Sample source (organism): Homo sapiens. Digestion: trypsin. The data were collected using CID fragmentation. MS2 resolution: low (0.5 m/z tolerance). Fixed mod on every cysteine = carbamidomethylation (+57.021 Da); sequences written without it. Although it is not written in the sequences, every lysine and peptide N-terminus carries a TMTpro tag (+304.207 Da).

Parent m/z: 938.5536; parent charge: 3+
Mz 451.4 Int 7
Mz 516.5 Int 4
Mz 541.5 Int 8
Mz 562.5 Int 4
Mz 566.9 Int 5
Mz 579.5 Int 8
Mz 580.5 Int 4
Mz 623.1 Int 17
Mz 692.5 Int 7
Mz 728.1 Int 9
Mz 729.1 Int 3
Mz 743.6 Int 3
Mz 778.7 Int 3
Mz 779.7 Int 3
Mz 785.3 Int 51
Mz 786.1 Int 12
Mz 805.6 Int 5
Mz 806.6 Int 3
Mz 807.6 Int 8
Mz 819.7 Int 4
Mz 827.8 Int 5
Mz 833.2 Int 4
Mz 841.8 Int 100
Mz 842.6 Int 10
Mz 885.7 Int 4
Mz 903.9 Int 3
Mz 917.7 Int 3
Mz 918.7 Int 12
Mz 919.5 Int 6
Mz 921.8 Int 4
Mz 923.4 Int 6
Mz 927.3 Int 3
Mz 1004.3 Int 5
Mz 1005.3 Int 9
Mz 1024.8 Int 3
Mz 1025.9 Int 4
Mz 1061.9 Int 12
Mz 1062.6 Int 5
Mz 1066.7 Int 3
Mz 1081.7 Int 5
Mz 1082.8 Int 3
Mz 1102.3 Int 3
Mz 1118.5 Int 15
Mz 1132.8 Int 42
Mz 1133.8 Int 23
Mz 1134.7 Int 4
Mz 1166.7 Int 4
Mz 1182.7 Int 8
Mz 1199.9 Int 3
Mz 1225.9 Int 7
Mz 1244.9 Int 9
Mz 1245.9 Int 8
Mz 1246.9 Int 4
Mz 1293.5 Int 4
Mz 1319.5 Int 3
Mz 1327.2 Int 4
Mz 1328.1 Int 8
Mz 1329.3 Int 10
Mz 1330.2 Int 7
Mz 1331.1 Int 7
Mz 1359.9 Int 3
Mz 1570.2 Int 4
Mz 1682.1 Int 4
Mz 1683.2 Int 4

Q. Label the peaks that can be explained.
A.
451.4	y1
579.5	y2
692.5	y3
807.6	y4
1132.8	y7
1359.9	y9
1570.2	y11
1081.7	b4
541.5	b4 2+
1244.9	b5
623.1	b5 2+
785.3	b8 2+
1682.1	b9
841.8	b9 2+
1004.3	b12 2+
1061.9	b13 2+
1118.5	b14 2+
562.5	y2-NH3
918.7	y5-H2O
728.1	b7 2+ or y10-H2O 2+
580.5	y2 isotope
1082.8	b4 isotope
1133.8	y7 isotope
1683.2	b9 isotope

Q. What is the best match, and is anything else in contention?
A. KNTEYPLNLPVEDIQK (high)

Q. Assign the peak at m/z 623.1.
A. At m/z 623.1 the ion is b5 2+, which denotes the first 5 residues (KNTEY), charge 2+.